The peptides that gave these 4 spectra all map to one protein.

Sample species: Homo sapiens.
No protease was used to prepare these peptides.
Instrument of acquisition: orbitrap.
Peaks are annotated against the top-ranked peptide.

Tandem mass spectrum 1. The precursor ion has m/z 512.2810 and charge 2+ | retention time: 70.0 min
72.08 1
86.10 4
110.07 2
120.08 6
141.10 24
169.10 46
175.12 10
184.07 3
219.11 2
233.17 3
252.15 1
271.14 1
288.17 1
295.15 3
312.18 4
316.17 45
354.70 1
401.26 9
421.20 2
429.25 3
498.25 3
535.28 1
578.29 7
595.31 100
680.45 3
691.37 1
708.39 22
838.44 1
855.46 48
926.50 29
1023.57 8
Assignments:
mz,ion
175.12,y1
312.18,y2
498.25,y3
595.31,y4
708.39,y5
354.70,y5++
855.46,y6
926.50,y7
169.10,b2
316.17,b3
429.25,b4
295.15,y2-NH3
578.29,y4-NH3
691.37,y5-NH3
838.44,y6-NH3
141.10,a2
288.17,a3
401.26,a4
219.11,int(AF)
421.20,int(PWH)
86.10,L/I immonium
110.07,H immonium
120.08,F immonium
Likeliest peptide: PAFLPWHR
Probability: 0.99

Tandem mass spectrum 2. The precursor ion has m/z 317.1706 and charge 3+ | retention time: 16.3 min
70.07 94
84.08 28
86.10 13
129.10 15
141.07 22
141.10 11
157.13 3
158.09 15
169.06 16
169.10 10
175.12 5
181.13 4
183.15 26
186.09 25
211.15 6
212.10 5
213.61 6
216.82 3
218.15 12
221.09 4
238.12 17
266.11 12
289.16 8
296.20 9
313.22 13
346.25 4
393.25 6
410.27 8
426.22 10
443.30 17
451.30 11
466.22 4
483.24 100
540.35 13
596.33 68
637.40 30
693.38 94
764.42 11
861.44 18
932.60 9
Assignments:
mz,ion
175.12,y1
289.16,y2
426.22,y3
213.61,y3++
483.24,y4
596.33,y5
693.38,y6
764.42,y7
186.09,b2
466.22,y4-NH3
861.44,y8-NH3
169.06,b2-NH3
158.09,a2
141.10,int(AP-CO)
169.10,int(AP)
183.15,int(PI-CO)
211.15,int(PI)
70.07,P immonium
86.10,L/I immonium
Likeliest peptide: ANAPIGHNR
Probability: 0.99

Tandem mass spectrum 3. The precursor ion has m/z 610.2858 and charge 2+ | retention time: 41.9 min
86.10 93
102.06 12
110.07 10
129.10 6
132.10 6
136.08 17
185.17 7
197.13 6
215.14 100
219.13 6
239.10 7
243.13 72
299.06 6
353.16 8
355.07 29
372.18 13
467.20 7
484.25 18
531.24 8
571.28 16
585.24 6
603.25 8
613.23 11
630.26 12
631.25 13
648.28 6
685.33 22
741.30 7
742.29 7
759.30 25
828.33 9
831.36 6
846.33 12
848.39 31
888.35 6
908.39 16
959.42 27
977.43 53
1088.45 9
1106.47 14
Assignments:
mz,ion
132.10,y1
219.13,y2
484.25,y4
571.28,y5
685.33,y6
848.39,y7
977.43,y8
1106.47,y9
243.13,b2
372.18,b3
1088.45,b9
831.36,y7-NH3
959.42,y8-H2O
215.14,a2
353.16,int(SHQ)
467.20,int(NSHQ)
86.10,L/I immonium
102.06,E immonium
110.07,H immonium
136.08,Y immonium
Likeliest peptide: LEEYNSHQSL
Probability: 0.99

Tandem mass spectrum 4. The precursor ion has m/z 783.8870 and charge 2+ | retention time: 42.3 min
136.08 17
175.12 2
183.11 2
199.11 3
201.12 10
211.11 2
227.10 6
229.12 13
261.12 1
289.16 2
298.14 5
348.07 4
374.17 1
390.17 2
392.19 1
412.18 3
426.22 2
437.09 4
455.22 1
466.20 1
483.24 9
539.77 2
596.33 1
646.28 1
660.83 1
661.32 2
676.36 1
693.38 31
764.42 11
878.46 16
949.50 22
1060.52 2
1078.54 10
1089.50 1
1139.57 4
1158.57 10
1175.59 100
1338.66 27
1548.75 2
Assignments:
mz,ion
175.12,y1
289.16,y2
426.22,y3
596.33,y5
693.38,y6
764.42,y7
878.46,y8
949.50,y9
1078.54,y10
539.77,y10++
1175.59,y11
1338.66,y12
229.12,b2
392.19,b3
676.36,y6-NH3
1158.57,y11-NH3
660.83,y12-H2O++
661.32,y12-NH3++
211.11,b2-H2O
374.17,b3-H2O
201.12,a2
199.11,int(PE-CO)
227.10,int(PE)
261.12,int(YP)
298.14,int(PEA)
390.17,int(YPE)
412.18,int(PEAN)
136.08,Y immonium
Likeliest peptide: EVYPEANAPIGHNR
Probability: 0.99

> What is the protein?
Tyrosinase (TYR, P14679).

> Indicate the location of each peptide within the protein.
PAFLPWHR (205-212), LEEYNSHQSL (279-288), EVYPEANAPIGHNR (409-422), ANAPIGHNR (414-422).

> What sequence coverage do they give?
Coverage by residue: 32 of 529 (6%).